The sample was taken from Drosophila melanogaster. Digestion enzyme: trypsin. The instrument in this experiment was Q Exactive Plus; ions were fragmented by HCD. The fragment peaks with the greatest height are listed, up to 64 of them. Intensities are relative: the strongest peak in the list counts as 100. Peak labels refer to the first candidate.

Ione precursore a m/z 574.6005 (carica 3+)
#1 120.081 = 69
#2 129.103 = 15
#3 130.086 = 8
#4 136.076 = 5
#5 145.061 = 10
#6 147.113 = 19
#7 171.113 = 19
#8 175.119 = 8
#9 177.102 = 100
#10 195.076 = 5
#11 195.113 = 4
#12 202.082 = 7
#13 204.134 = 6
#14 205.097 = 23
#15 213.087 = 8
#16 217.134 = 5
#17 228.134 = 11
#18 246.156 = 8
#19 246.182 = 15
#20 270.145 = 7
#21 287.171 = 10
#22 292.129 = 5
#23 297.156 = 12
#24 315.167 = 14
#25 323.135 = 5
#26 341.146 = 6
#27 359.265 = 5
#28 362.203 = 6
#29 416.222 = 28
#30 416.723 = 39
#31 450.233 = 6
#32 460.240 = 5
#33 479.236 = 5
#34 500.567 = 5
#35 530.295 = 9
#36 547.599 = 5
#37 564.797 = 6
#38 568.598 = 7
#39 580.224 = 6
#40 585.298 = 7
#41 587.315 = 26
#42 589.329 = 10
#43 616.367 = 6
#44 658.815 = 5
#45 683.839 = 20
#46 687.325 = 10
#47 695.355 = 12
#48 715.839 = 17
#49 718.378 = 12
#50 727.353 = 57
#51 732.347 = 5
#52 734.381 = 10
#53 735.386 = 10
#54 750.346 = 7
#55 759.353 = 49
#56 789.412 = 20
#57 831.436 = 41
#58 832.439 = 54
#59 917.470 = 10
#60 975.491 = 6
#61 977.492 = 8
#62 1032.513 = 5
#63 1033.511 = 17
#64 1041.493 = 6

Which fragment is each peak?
{"y1 +K": 147.113, "y2 +V": 246.182, "y3 +I": 359.265, "y5 +EQ": 616.367, "y8 +DM[Oxidation]Y": 1041.493, "y9^2 +K": 585.298, "y10^2 +M[Oxidation]": 658.815, "y11^2 +G": 687.325, "y12^2 +G": 715.839, "y13^2 +S": 759.353, "b2 +GF": 205.097, "b3 +S": 292.129, "y1-18": 129.103, "y1-17": 130.086, "y8-64": 977.492, "y12-64^2": 683.839, "y13-64^2": 727.353, "y13-18^2": 750.346, "a2": 177.102, "p-18^3": 568.598, "int. SGG": 202.082, "immonium F": 120.081, "immonium Y": 136.076}

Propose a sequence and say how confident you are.
GFSGGM[Oxidation]KDM[Oxidation]YEQIVK
Conf.: very high, 99%
Other possibilities: none in contention
Probable second peptide in the scan: LGGSPFGPAGTGK/2 at m/z 573.30, with b2 171.113, y2 204.134, b3 228.134, b4 315.167, y4 362.203, y6 530.295, y7 587.315, y8 734.381, y9 831.436, y11 975.491, y12 1032.513